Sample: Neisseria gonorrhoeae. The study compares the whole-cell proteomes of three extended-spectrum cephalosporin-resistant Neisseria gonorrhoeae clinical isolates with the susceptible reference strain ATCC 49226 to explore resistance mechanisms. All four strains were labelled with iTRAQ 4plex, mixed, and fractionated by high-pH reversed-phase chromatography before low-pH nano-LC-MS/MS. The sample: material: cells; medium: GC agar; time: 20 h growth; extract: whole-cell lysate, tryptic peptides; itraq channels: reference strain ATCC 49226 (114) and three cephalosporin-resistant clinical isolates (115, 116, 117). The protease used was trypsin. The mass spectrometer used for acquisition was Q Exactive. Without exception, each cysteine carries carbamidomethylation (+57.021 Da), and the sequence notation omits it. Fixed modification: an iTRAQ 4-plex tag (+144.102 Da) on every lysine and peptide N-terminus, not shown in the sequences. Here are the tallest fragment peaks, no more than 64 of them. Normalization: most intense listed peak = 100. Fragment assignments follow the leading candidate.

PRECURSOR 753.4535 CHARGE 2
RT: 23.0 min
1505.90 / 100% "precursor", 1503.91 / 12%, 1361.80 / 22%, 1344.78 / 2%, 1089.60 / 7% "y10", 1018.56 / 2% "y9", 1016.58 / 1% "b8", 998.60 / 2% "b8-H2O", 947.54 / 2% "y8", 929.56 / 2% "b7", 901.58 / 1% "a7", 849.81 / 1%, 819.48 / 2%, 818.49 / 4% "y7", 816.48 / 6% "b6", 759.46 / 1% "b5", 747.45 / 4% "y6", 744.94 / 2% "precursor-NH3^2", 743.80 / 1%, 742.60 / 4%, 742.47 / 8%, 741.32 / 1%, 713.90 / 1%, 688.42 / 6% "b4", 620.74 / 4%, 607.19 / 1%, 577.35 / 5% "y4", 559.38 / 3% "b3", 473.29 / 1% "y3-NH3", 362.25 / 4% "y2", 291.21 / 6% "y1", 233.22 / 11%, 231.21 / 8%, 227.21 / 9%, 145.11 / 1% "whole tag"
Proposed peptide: KAAEAGISQAK
Certainty: high, 99%
Mods: only the fixed ones | Elemental formula: C57[13C]9H116N17[15N]3O19 | Calculated mass: 1504.8939 Da | Share of listed intensity explained: 65% | Backbone bonds with an ion: 10 of 10 | Measured neutral mass: 1504.892 Da